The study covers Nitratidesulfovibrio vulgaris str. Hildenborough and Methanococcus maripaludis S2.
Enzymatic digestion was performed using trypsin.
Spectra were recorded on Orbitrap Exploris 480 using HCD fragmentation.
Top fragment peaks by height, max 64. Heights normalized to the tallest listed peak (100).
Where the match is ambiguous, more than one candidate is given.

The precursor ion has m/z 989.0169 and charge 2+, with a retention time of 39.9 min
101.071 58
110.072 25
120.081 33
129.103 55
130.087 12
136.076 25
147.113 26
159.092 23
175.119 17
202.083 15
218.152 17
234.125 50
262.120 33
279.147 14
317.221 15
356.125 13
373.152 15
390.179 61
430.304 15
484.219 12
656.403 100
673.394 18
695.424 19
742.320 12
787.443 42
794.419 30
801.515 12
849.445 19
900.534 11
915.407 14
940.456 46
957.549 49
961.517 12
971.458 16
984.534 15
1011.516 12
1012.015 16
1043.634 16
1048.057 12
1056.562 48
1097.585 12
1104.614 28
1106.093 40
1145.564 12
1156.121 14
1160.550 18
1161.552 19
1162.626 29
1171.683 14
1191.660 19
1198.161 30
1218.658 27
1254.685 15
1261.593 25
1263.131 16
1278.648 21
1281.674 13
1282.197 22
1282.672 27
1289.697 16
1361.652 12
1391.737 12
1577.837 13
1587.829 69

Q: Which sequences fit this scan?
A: NFQPSNANFGLMPELGLK 90%

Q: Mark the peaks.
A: {"immonium Q": 101.071, "immonium F": 120.081, "y1-H2O": 129.103, "y1-NH3": 130.087, "y1": 147.113, "internal SN": 202.083, "a2": 234.125, "b2": 262.120, "y3": 317.221, "b3-NH3": 373.152, "b3": 390.179, "y4": 430.304, "internal PSNAN": 484.219, "y6": 656.403, "b7-NH3": 742.320, "y7": 787.443, "y15++": 794.419, "y16-H2O++": 849.445, "y8": 900.534, "y9": 957.549, "y10": 1104.614, "y11": 1218.658, "y12": 1289.697, "y15": 1587.829}

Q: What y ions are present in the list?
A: y1, y3, y4, y6, y7, y8, y9, y10, y11, y12 and y15.

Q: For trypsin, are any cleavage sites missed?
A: The peptide contains none.